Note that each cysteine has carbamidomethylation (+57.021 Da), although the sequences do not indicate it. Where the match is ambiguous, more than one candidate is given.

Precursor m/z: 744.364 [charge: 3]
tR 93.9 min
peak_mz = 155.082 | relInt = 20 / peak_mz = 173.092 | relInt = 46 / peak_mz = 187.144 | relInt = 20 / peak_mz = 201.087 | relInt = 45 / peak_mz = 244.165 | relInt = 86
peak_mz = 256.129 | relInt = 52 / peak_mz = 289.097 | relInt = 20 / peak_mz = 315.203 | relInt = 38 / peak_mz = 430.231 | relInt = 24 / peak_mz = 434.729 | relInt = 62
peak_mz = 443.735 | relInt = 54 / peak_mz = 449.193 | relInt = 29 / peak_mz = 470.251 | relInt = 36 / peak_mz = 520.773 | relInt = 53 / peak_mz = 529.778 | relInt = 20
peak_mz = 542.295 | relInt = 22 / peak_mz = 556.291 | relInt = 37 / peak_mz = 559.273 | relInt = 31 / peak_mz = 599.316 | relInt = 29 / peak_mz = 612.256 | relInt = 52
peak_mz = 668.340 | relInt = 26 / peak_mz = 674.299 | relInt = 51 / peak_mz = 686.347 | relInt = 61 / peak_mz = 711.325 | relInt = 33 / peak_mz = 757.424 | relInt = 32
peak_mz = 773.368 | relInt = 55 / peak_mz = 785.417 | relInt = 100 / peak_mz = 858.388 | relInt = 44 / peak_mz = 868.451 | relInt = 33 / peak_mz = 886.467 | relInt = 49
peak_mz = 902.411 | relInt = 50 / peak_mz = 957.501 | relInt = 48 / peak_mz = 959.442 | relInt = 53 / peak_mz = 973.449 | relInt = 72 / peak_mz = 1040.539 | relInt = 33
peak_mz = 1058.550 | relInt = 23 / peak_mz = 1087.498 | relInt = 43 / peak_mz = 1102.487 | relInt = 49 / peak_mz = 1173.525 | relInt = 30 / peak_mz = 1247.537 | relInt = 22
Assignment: RLAEESVTATAEAEVDEDAPK (0.99)
Share of listed intensity explained: 77%; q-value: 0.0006; From protein: Nucleolar protein 56 (nol-56, Q21276)
Ions assigned: b7 (785.417); y2 (244.165); y9 (973.449); b8-H2O++ (434.729); b6 (686.347); y7 (773.368); b8++ (443.735); b10-H2O++ (520.773); y6 (674.299); y8 (902.411); b8 (886.467); y10 (1102.487); b9 (957.501); int TA (173.092); int AE (201.087); y3 (315.203); b11-H2O++ (556.291); b9-H2O++ (470.251); b10-H2O (1040.539); b8-H2O (868.451); a7 (757.424); y5 (559.273); y11 (1173.525); b5 (599.316); b6-H2O (668.340); y4 (430.231); b10 (1058.550); b10++ (529.778); int TA-H2O (155.082)

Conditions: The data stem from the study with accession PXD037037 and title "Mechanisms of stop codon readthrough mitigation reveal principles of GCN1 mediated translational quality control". Organisms in this study: Caenorhabditis elegans and Homo sapiens. The digesting enzyme was trypsin. Setup: Q Exactive HF, HCD.